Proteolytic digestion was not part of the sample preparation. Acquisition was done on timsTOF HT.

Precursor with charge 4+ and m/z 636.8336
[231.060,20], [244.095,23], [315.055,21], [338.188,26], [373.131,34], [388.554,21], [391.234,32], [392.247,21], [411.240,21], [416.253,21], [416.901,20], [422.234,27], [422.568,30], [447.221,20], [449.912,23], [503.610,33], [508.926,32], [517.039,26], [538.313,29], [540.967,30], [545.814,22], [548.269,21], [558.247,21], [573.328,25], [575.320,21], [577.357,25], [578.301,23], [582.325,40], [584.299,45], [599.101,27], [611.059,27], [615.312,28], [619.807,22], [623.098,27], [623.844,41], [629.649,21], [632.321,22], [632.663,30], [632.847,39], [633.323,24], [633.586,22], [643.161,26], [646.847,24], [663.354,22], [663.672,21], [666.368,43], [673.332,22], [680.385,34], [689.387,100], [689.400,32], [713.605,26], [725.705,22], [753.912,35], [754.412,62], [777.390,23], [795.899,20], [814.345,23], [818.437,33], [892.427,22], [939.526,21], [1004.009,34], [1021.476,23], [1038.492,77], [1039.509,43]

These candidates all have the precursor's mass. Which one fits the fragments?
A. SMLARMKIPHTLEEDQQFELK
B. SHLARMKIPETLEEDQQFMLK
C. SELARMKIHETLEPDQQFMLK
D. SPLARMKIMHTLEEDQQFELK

B
Matched fragment ions of the b and y series: 2 for A, 14 for B, 6 for C and 1 for D.

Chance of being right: 99%
Annotated peaks:
338.19  b3
388.55  b10^3+
391.23  y3
422.23  b11^3+
422.57  b11^3+ isotope
538.31  y4
573.33  b10-H2O^2+
582.33  b10^2+
584.30  b15^3+
623.84  b11-H2O^2+
632.32  precursor-H2O^4+
632.85  b11^2+
666.37  y5
680.39  b12-H2O^2+
689.39  b12^2+
753.91  b13^2+
754.41  b13^2+ isotope
777.39  y6-NH3
818.44  b14^2+
892.43  y7-NH3
1004.01  b17^2+
1021.48  y8-NH3
1038.49  y8